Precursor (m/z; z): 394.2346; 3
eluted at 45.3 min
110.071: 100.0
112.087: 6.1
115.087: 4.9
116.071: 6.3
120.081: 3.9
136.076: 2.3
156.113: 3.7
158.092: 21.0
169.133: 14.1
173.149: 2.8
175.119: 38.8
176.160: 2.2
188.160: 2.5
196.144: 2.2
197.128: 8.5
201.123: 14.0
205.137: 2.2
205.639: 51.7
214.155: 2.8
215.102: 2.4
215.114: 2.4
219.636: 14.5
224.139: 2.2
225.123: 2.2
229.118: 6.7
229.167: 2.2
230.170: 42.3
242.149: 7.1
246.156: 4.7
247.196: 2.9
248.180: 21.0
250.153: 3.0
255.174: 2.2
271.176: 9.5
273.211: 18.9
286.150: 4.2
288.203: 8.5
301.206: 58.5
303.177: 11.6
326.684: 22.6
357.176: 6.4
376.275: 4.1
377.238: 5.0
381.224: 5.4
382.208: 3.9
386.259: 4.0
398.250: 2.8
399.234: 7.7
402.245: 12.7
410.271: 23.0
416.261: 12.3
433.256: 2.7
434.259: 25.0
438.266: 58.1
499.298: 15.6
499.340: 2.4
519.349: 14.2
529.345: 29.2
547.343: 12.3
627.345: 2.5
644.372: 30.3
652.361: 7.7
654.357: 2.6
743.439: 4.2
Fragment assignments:
110.071	imm. H
112.087	imm. R-NH3
158.092	y1-NH3
175.119	y1
201.123	internal DI-CO
214.155	internal IQ-CO
215.102	internal VD
219.636	b2 2+
229.118	internal DI
230.170	cleaved tag
242.149	internal IQ
271.176	y2-NH3
273.211	a1
288.203	y2
301.206	b1
326.684	b4 2+
357.176	internal DIQ
398.250	y3-H2O
399.234	y3-NH3
410.271	a2
416.261	y3
438.266	b2
529.345	y4
627.345	y5-NH3
644.372	y5
652.361	b4
743.439	y6
Peptide: [TMT6plex]-AHVDIQLR
Certainty: 99%
Lower-ranked matches: none close
Modified residues: a TMT 6/10/11-plex tag on the N-terminus | Molecular formula: C49[13C]4H90N15[15N]O14 | Explained intensity: 67% | Backbone bonds with an ion: 7 of 7 | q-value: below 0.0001 | Protein: Thiol proteinase inhibitor (KNG1, A0A5F5PUE2) | Organism: Equus caballus | Observed mass: 1179.682 Da | Stretches of unproven order: none
Looks chimeric with: [TMT6plex]-FGIHPVAGR (3+, m/z 394.90): y3 303.177, y4 402.245, b2 434.259, y5 499.298, b3 547.343

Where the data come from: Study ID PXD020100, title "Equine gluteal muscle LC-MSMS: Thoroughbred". Sample organism: Equus caballus. Recorded for this sample: strain: Thoroughbred; material: gluteus medius muscle; mixed groups: 5 RER-susceptible and 5 control horses in one TMT11 multiplex. The proteins were cleaved with trypsin. Instrument | Q Exactive HF.